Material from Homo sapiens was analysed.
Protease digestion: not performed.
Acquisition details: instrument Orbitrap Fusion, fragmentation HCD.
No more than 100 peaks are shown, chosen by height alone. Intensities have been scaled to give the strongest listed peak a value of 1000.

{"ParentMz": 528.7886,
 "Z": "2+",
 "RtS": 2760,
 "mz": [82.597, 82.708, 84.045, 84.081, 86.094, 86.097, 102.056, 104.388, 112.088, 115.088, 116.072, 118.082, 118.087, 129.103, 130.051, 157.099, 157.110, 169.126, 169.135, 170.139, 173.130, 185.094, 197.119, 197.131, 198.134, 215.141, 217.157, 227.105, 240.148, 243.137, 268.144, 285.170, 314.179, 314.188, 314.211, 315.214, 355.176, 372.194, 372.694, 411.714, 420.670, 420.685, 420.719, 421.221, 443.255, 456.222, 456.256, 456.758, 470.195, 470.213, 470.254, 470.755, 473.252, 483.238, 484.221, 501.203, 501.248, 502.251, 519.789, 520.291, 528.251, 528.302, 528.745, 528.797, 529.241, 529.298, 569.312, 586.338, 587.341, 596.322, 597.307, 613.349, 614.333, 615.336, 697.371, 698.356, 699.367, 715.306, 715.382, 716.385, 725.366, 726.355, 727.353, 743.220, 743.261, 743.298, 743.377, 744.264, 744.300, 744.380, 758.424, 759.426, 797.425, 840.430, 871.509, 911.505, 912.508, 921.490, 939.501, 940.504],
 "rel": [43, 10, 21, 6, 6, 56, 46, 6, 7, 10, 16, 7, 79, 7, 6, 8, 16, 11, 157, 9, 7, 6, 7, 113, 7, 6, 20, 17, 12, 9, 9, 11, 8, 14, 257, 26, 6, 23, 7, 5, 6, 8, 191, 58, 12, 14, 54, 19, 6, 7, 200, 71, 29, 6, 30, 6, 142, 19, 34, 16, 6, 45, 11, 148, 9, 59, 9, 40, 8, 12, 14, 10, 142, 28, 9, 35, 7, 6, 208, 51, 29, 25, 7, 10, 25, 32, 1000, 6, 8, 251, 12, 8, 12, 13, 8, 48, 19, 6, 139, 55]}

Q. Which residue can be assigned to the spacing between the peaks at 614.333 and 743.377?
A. The peaks are 129.044 apart, matching glutamate (E) with residue mass 129.043.

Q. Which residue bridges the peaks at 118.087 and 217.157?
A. Gap: 99.070 | Match: valine (V) | Residue mass: 99.068

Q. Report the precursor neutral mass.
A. 1055.563 Da, from (m/z − 1.00728) × 2.

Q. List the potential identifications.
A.
* RQSELEPVV - firm

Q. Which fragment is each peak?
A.
118.09: y1
217.16: y2
314.21: y3
443.26: y4
285.17: b2
501.25: b4
614.33: b5
743.38: b6
372.19: b6²⁺
840.43: b7
420.72: b7²⁺
939.50: b8
470.25: b8²⁺
268.14: b2-NH3
355.18: b3-NH3
483.24: b4-H2O
484.22: b4-NH3
596.32: b5-H2O
597.31: b5-NH3
725.37: b6-H2O
726.36: b6-NH3
411.71: b7-H2O²⁺
921.49: b8-H2O
473.25: a4
586.34: a5
715.38: a6
911.51: a8
519.79: precursor-H2O²⁺
528.80: precursor²⁺
169.14: internal-PV-CO
197.13: internal-PV
215.14: internal-EL-CO
227.11: internal-EP
243.14: internal-EL
84.05: Imm-E-H2O
86.10: Imm-L/I
102.06: Imm-E
112.09: Imm-R-NH3
170.14: internal-PV-CO 13C
198.13: internal-PV 13C
315.21: y3 13C
372.69: b6²⁺ 13C
421.22: b7²⁺ 13C
470.76: b8²⁺ 13C
502.25: b4 13C
520.29: precursor-H2O²⁺ 13C
529.30: precursor²⁺ 13C
587.34: a5 13C
615.34: b5 13C
716.39: a6 13C
727.35: b6-NH3 13C
744.38: b6 13C
912.51: a8 13C
940.50: b8 13C

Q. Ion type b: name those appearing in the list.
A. b2, b4, b5, b6, b7 and b8.

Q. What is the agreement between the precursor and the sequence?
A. The expected m/z is 528.7878, making the error +1.4 ppm.

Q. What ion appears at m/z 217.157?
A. m/z 217.157 represents y2, namely the last 2 residues (VV), charge 1+.

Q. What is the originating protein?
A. Putative E3 ubiquitin-protein ligase UBR7 (UBR7, Q8N806), residues 10 to 18.